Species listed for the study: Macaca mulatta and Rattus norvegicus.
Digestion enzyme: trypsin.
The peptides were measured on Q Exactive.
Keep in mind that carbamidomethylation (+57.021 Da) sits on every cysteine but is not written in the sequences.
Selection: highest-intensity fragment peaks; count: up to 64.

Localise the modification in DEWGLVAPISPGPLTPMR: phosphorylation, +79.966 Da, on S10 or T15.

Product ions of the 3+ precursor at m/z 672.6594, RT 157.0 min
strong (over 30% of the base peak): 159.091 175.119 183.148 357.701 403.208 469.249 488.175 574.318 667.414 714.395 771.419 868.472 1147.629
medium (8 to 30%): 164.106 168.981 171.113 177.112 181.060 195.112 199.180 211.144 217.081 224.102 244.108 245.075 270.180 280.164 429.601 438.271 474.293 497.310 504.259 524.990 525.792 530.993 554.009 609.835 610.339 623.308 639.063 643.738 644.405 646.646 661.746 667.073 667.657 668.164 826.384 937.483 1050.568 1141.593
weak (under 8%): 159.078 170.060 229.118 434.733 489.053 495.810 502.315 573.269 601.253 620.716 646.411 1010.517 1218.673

The modification sits at S10, so the peptide is DEWGLVAPIS[+79.9663]PGPLTPMR. It is S10, and not T15, that fits y6 at 714.395, y7 at 771.419 and y8 at 868.472.

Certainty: secure, 99%
Ions assigned: 159.091 [immonium W], 171.113 [GL internal], 175.119 [y1], 183.148 [PI-CO internal], 211.144 [PI internal], 217.081 [a2], 244.108 [WG internal], 245.075 [b2], 270.180 [GLV internal], 357.701 [y6++], 403.208 [y3], 434.733 [y8++], 469.249 [y9-H3PO4++], 488.175 [b4], 504.259 [y4], 525.792 [y10-H3PO4++], 573.269 [a5], 574.318 [y11-H3PO4++], 601.253 [b5], 609.835 [y12-H3PO4++], 610.339 [y12-H3PO4++ M+1], 623.308 [y11++], 714.395 [y6], 771.419 [y7], 868.472 [y8], 937.483 [y9-H3PO4], 1050.568 [y10-H3PO4], 1147.629 [y11-H3PO4], 1218.673 [y12-H3PO4]